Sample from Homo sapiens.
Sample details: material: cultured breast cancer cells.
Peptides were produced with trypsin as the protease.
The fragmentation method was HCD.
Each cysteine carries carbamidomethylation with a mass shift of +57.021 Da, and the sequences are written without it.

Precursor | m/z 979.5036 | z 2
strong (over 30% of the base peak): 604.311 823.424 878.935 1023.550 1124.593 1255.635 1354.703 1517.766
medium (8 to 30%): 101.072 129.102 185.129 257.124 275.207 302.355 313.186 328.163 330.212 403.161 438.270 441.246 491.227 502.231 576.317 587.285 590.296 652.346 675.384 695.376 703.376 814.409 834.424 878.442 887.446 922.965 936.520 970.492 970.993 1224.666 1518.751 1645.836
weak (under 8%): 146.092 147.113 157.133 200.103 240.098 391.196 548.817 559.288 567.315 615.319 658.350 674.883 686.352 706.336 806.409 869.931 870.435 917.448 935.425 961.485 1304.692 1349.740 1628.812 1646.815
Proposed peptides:
1. LAQQYVMTSLQQEYKK, very high
Theoretical neutral mass: 1956.9979 Da
Cleavages seen: 15 of 15
Precursor neutral mass: 1956.993 Da
Order taken from the database: none
Identified fragments:
1255.64 y10
1354.70 y11
1124.59 y9
1517.77 y12
878.94 y14-NH3++
1023.55 y8
823.42 y6
604.31 b5
313.19 b3
257.12 internal QQ
970.99 prec-NH3++
878.44 y14-H2O++
101.07 imm(Q)
441.25 b4
887.45 y14++
703.38 b6
129.10 y1-H2O
1645.84 y13
936.52 y7
922.97 y15++
438.27 y3
695.38 y5
275.21 y2
814.41 y13-H2O++
576.32 a5
970.49 prec-H2O++
328.16 internal AQQ
185.13 b2
587.29 b5-NH3
491.23 internal AQQY
675.38 a6
834.42 b7
1628.81 y13-NH3
567.32 y4
157.13 a2
147.11 y1
806.41 y6-NH3
391.20 internal QYV
686.35 b6-NH3
917.45 b8-H2O
200.10 internal AQ